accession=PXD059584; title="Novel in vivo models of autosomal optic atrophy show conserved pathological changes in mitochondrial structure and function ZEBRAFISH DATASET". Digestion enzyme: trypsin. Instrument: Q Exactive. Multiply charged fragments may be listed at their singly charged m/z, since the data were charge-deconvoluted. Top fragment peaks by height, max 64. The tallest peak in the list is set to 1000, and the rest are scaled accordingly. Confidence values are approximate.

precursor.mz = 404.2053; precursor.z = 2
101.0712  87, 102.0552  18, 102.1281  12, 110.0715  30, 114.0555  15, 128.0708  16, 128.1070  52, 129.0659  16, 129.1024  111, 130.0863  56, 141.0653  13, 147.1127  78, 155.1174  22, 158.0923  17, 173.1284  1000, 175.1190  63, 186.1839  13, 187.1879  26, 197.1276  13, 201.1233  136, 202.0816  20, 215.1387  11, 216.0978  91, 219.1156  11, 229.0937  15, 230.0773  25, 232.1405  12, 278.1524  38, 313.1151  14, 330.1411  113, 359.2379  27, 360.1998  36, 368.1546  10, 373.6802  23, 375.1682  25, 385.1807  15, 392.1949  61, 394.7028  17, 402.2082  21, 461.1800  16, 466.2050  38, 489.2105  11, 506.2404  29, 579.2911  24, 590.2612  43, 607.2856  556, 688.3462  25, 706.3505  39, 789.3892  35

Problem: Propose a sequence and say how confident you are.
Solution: TVTNNMK
Probability: 0.99

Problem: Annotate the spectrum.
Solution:
- y1-H2O, 129.10
- y1-NH3, 130.09
- y1, 147.11
- a2, 173.13
- b2, 201.12
- internal-TN, 216.10
- internal-NN, 229.09
- y2, 278.15
- internal-TNN, 330.14
- y3-NH3, 375.17
- y3, 392.19
- internal-TNNM, 461.18
- y4-NH3, 489.21
- y4, 506.24
- y5-NH3, 590.26
- y5, 607.29
- y6-H2O, 688.35
- y6, 706.35

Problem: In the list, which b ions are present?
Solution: b2.

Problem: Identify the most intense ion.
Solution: You are looking at a2 at m/z 173.1284, which corresponds to the first 2 residues (TV), charge 1+, minus CO.

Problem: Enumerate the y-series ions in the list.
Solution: y1, y2, y3, y4, y5 and y6.